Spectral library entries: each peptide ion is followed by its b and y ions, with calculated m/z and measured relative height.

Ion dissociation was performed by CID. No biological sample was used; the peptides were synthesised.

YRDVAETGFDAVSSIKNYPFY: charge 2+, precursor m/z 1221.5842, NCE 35
m/z 426.202 | rel 14 | label y3 / m/z 435.199 | rel 8 | label b3 / m/z 534.267 | rel 5 | label b4 / m/z 577.759 | rel 3 | label b10²⁺ / m/z 589.266 | rel 15 | label y4 / m/z 605.304 | rel 9 | label b5 / m/z 609.314 | rel 1 | label y10²⁺ / m/z 613.278 | rel 2 | label b11²⁺ / m/z 662.812 | rel 1 | label b12²⁺ / m/z 702.346 | rel 1 | label y12²⁺ /
m/z 703.309 | rel 2 | label y5 / m/z 706.328 | rel 4 | label b13²⁺ / m/z 734.347 | rel 25 | label b6 / m/z 749.844 | rel 1 | label b14²⁺ / m/z 804.391 | rel 1 | label y14²⁺ / m/z 806.386 | rel 1 | label b15²⁺ / m/z 831.404 | rel 21 | label y6 / m/z 835.394 | rel 8 | label b7 / m/z 870.434 | rel 8 | label b16²⁺ / m/z 892.416 | rel 6 | label b8 /
m/z 919.436 | rel 14 | label y16²⁺ / m/z 927.455 | rel 29 | label b17²⁺ / m/z 944.488 | rel 7 | label y7 / m/z 1004.489 | rel 1 | label y18²⁺ / m/z 1008.987 | rel 90 | label b18²⁺ / m/z 1031.520 | rel 7 | label y8 / m/z 1039.484 | rel 15 | label b9 / m/z 1057.513 | rel 8 | label b19²⁺ / m/z 1118.552 | rel 21 | label y9 / m/z 1131.047 | rel 16 | label b20²⁺ /
m/z 1140.053 | rel 10 | label y20²⁺ / m/z 1154.511 | rel 100 | label b10 / m/z 1225.548 | rel 10 | label b11 / m/z 1288.657 | rel 35 | label y11 / m/z 1324.617 | rel 59 | label b12 / m/z 1403.684 | rel 4 | label y12 / m/z 1411.649 | rel 14 | label b13 / m/z 1498.681 | rel 12 | label b14 / m/z 1550.753 | rel 2 | label y13 / m/z 1607.774 | rel 4 | label y14 /
m/z 1611.765 | rel 38 | label b15 / m/z 1708.822 | rel 10 | label y15 / m/z 1739.860 | rel 28 | label b16 / m/z 1837.864 | rel 7 | label y16 / m/z 1853.903 | rel 11 | label b17 / m/z 1908.901 | rel 2 | label y17

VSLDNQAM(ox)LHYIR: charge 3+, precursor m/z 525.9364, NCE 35
m/z 175.119 | rel 1 | label y1 / m/z 187.108 | rel 9 | label b2 / m/z 226.137 | rel 1 | label y3²⁺ / m/z 288.203 | rel 1 | label y2 / m/z 294.666 | rel 1 | label y4²⁺ / m/z 300.192 | rel 1 | label b3 / m/z 351.208 | rel 1 | label y5²⁺ / m/z 415.219 | rel 6 | label b4 / m/z 424.726 | rel 3 | label y6²⁺ / m/z 451.266 | rel 3 | label y3 /
m/z 460.245 | rel 9 | label y7²⁺ / m/z 529.262 | rel 1 | label b5 / m/z 563.271 | rel 1 | label b10²⁺ / m/z 581.295 | rel 39 | label y9²⁺ / m/z 588.325 | rel 2 | label y4 / m/z 638.809 | rel 51 | label y10²⁺ / m/z 644.803 | rel 1 | label b11²⁺ / m/z 657.320 | rel 1 | label b6 / m/z 695.351 | rel 100 | label y11²⁺ / m/z 701.345 | rel 2 | label b12²⁺ /
m/z 701.409 | rel 2 | label y5 / m/z 728.357 | rel 1 | label b7 / m/z 738.867 | rel 96 | label y12²⁺ / m/z 848.445 | rel 1 | label y6 / m/z 875.393 | rel 1 | label b8 / m/z 919.482 | rel 1 | label y7 / m/z 988.477 | rel 1 | label b9 / m/z 1161.583 | rel 1 | label y9 / m/z 1276.610 | rel 1 | label y10

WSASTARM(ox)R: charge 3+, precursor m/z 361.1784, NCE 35
m/z 161.581 | rel 1 | label y2²⁺ / m/z 239.631 | rel 1 | label y3²⁺ / m/z 404.708 | rel 76 | label y7²⁺ / m/z 432.188 | rel 1 | label b4 / m/z 448.224 | rel 100 | label y8²⁺ / m/z 454.208 | rel 3 | label b8²⁺ / m/z 478.255 | rel 1 | label y3 / m/z 533.235 | rel 1 | label b5 / m/z 549.293 | rel 1 | label y4 / m/z 604.273 | rel 1 | label b6 /
m/z 650.340 | rel 1 | label y5 / m/z 737.372 | rel 1 | label y6 / m/z 907.409 | rel 1 | label b8